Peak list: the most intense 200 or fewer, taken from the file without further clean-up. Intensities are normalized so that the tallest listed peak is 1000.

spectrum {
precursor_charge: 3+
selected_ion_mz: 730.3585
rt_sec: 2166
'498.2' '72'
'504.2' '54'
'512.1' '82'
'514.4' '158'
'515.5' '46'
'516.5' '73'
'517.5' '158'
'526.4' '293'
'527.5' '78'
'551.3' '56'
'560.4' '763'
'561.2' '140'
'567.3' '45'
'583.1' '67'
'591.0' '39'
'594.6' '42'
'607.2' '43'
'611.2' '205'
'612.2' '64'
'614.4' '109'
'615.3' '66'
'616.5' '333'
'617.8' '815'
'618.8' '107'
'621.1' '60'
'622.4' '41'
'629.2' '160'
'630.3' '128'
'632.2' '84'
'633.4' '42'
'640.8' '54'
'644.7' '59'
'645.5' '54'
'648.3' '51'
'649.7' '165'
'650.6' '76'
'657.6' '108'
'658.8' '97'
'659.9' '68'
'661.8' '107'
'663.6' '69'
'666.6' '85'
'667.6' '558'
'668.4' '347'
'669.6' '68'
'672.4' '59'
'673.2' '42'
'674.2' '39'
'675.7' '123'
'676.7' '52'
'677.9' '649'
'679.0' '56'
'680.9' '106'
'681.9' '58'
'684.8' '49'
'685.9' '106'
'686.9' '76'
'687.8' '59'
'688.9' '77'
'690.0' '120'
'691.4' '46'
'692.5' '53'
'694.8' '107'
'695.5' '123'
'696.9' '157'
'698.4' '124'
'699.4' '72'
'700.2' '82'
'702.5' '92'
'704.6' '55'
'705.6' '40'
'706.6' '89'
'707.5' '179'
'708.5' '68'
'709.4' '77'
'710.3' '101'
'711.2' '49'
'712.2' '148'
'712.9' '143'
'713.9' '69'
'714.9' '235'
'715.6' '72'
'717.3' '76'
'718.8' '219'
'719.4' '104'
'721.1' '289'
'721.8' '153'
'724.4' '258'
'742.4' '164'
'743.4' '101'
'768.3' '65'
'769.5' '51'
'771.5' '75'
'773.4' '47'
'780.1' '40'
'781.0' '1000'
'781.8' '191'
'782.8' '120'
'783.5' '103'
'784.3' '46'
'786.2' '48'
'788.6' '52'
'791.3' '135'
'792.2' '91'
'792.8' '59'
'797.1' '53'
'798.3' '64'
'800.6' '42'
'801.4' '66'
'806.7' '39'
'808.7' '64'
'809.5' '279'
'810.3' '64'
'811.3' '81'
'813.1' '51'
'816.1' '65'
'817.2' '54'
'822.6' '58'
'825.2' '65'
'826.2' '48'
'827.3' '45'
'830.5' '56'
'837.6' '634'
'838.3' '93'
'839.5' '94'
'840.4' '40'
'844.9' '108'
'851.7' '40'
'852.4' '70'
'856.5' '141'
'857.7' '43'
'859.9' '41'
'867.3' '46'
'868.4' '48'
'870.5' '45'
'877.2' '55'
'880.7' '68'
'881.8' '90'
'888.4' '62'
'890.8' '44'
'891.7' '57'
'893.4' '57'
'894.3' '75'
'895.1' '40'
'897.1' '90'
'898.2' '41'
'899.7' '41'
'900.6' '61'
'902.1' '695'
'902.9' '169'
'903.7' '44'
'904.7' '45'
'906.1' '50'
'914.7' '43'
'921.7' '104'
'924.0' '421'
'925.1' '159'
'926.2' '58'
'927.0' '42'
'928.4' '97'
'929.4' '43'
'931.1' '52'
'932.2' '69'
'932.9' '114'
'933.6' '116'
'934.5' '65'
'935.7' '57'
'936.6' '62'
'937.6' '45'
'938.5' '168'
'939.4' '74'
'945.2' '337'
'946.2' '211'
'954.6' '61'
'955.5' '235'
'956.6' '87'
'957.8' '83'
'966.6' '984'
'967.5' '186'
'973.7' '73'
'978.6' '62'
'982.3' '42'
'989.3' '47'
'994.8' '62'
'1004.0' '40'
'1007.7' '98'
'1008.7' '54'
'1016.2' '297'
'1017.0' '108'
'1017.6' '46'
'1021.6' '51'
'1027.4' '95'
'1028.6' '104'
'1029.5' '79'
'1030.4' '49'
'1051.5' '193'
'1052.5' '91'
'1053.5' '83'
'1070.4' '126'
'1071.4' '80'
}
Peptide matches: {"GTVEEILNVDPVQHTYSC[Carbamidomethyl]K": 0.99}
PTMs: carbamidomethylation on C18
Formula: C94H149N25O33S
Precursor error: +3.0 ppm
Backbone bonds with an ion: 9 of 18
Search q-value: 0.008
From protein: Agrin (AGRN, O00468)
Species: Homo sapiens
Measured neutral mass: 2188.054 Da
Peptide ends: one end was not made by the enzyme
Order not shown by the fragments: G1-T2, P11-K19
Assigned peaks: 560.4 is y9++ | 617.8 is y10++ | 667.6 is y11++ | 781.0 is y13++ | 837.6 is y14++ | 902.1 is y15++ | 966.6 is y16++ | 1016.2 is y17++ | 677.9 is y17+++ | 629.2 is b6 | 742.4 is b7 | 856.5 is b8 | 955.5 is b9 | 1070.4 is b10 | 743.4 is b7 13C | 956.6 is b9 13C | 1071.4 is b10 13C

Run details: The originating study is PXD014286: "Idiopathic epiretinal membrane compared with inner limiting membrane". The sample analysed here came from Homo sapiens. Experimental condition: material: epiretinal membrane; clinical group: idiopathic epiretinal membrane. Proteolysis: trypsin. Measured on Orbitrap Fusion (CID). Fragments were measured at unit resolution, so match them within 0.5 m/z.